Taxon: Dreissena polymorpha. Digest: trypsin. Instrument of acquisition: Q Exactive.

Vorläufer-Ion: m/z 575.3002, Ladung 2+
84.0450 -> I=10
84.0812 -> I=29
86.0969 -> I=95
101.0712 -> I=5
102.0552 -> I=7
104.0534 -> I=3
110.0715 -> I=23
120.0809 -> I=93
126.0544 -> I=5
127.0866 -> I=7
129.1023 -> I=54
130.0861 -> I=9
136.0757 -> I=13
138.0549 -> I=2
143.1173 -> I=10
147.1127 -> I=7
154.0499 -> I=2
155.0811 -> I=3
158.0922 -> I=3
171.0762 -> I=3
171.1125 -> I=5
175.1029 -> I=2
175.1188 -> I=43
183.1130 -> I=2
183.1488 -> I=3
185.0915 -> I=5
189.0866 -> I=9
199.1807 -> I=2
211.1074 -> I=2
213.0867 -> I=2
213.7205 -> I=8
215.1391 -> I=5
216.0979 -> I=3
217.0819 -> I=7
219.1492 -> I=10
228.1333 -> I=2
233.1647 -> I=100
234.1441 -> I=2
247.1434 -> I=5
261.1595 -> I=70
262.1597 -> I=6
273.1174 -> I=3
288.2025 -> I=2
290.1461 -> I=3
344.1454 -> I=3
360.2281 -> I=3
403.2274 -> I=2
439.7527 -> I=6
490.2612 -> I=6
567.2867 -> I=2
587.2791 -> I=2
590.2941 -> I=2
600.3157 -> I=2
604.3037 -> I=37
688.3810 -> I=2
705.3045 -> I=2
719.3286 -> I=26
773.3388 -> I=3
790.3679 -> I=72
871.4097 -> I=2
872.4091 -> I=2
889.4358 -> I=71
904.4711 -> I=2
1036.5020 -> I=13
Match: LFVADNSIDR
Reliability: high
Molecular formula: C50H80N14O17
Calculated monoisotopic mass: 1148.5826 Da
Intensity explained: 72%
Cleavages seen: 9 of 9
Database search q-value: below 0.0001
From protein: Enoyl reductase (ER) domain-containing protein (DPMN_012866, A0A9D4S1U4)
Taxon: Dreissena polymorpha
Neutral mass: 1148.586 Da
Order not shown by the fragments: none
Labelled peaks:
86.0969 → Imm-L/I
120.0809 → Imm-F
143.1173 → internal VA-CO
158.0922 → y1-NH3
171.1125 → internal VA
175.1188 → y1
219.1492 → internal FV-CO
233.1647 → a2
247.1434 → internal FV
261.1595 → b2
273.1174 → y2-NH3
290.1461 → y2
360.2281 → b3
403.2274 → y3
490.2612 → y4
587.2791 → y5-NH3
604.3037 → y5
719.3286 → y6
773.3388 → y7-NH3
790.3679 → y7
872.4091 → y8-NH3
889.4358 → y8
1036.5020 → y9